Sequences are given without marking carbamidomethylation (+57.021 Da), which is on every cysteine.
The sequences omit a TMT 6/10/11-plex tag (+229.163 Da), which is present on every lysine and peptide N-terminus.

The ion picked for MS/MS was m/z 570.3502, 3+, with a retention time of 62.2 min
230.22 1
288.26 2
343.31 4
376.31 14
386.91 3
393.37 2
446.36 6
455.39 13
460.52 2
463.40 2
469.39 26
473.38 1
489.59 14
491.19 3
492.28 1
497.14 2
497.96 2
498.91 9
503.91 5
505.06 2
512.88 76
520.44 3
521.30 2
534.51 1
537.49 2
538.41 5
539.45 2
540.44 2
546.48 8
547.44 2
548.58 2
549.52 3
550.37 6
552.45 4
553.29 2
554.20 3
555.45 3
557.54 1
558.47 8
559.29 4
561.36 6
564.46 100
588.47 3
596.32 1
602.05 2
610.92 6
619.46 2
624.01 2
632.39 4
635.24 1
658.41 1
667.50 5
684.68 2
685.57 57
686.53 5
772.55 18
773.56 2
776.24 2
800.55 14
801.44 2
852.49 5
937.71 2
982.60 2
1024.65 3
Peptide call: LSTTPAHSPVLK
ID confidence: secure
Modifications: only the fixed ones
Elemental formula: C72[13C]8H135N17[15N]2O21
Mass error: -0.1 ppm
Bonds covered: 8 of 11
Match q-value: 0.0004
Protein match: Angiomotin-like protein 1 (AMOTL1, Q8IY63)
Residues whose order the peaks leave open: S2-T4, P5-A6
Fragment annotation:
230.22 1 none
288.26 2 none
343.31 4 b1
376.31 14 y1
386.91 3 y5^2
393.37 2 none
446.36 6 y6-18^2
455.39 13 y6^2
460.52 2 none
463.40 2 none
469.39 26 b7^2
473.38 1 none
489.59 14 y2
491.19 3 none
492.28 1 none
497.14 2 none
497.96 2 none
498.91 9 none
503.91 5 b8-18^2
505.06 2 none
512.88 76 b8^2
520.44 3 none
521.30 2 none
534.51 1 none
537.49 2 none
538.41 5 none
539.45 2 none
540.44 2 none
546.48 8 none
547.44 2 none
548.58 2 none
549.52 3 none
550.37 6 none
552.45 4 b9-18^2
553.29 2 none
554.20 3 none
555.45 3 none
557.54 1 none
558.47 8 none
559.29 4 none
561.36 6 b9^2
564.46 100 parent-18^3
588.47 3 y3
596.32 1 none
602.05 2 none
610.92 6 b10^2
619.46 2 none
624.01 2 none
632.39 4 b4
635.24 1 none
658.41 1 none
667.50 5 none
684.68 2 none
685.57 57 y4
686.53 5 y4 M+1
772.55 18 y5
773.56 2 y5 M+1
776.24 2 none
800.55 14 b6
801.44 2 b6 M+1
852.49 5 none
937.71 2 b7
982.60 2 none
1024.65 3 b8

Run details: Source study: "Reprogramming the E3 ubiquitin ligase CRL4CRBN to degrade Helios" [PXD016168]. The sample comes from Homo sapiens. The sample: run type: fraction series; strain: Jurkat; material: cells; health: T-cell acute lymphoblastic leukemia cell line; time: 4 hours; tmt channels: vehicle (DMSO) x3, ALV1 1 µM, ALV2 1 µM; fraction: 12. Proteins were proteolysed with trypsin. The instrument in this experiment was Orbitrap Fusion Lumos; ions were fragmented by CID. Fragments were measured at unit resolution, so match them within 0.5 m/z.